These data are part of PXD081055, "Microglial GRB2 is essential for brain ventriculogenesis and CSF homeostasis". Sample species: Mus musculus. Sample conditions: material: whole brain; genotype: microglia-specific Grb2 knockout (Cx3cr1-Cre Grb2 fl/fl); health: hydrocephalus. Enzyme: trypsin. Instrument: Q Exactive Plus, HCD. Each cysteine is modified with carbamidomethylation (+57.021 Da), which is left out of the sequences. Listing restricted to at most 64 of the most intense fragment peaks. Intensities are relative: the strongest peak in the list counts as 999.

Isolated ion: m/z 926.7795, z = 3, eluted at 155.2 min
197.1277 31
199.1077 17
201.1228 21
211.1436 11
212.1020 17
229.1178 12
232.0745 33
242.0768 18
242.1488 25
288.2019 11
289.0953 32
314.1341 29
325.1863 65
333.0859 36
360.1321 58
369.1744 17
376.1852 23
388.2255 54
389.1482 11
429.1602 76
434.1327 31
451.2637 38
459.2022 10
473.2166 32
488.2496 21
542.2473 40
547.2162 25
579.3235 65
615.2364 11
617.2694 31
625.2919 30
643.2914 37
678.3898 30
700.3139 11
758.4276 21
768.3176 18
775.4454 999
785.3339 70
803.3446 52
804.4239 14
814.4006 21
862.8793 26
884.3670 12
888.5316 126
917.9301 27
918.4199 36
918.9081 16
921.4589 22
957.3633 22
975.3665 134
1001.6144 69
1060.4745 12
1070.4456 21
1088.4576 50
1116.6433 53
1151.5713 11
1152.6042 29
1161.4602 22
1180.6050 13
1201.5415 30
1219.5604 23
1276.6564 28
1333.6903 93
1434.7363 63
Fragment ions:
m/z 288.2019: y2+ +LR
m/z 451.2637: y3+ +Y
m/z 579.3235: y4+ +Q
m/z 678.3898: y5+ +V
m/z 775.4454: y6+ +P
m/z 388.2255: y6++
m/z 888.5316: y7+ +I
m/z 1001.6144: y8+ +L
m/z 1116.6433: y9+ +D
m/z 1276.6564: y10+ +C
m/z 1333.6903: y11+ +G
m/z 1434.7363: y12+ +T
m/z 232.0745: b2+ +AC
m/z 360.1321: b3+ +Q
m/z 473.2166: b4+ +L
m/z 617.2694: b6+ +GS
m/z 803.3446: b7+ +W
m/z 785.3339: b7-H2O+
m/z 197.1277: internal-PV
m/z 199.1077: internal-PT
m/z 201.1228: internal-DL-CO
m/z 211.1436: internal-IP
m/z 229.1178: internal-DL
m/z 242.1488: internal-QL
m/z 289.0953: internal-CQ
m/z 314.1341: internal-PTD
m/z 325.1863: internal-PVQ
m/z 333.0859: internal-GCD
m/z 389.1482: internal-CDL
m/z 429.1602: internal-PTDD
m/z 434.1327: internal-TGCD
m/z 459.2022: internal-CQLG
m/z 488.2496: internal-PVQY
m/z 542.2473: internal-PTDDL
m/z 643.2914: internal-PTDDLT
Top hit: ACQLGSWPTDDLTGCDLIPVQYLR
Assignment confidence: confident
PTMs: only the fixed ones; Monoisotopic mass: 2777.3153 Da; Precursor mass error: +0.5 ppm; Intensity explained: 77%; Bonds covered: 16 of 23; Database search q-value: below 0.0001; Neutral mass: 2777.317 Da; Stretches of unproven order: A1-C2, G5-S6, P8-L12, L23-R24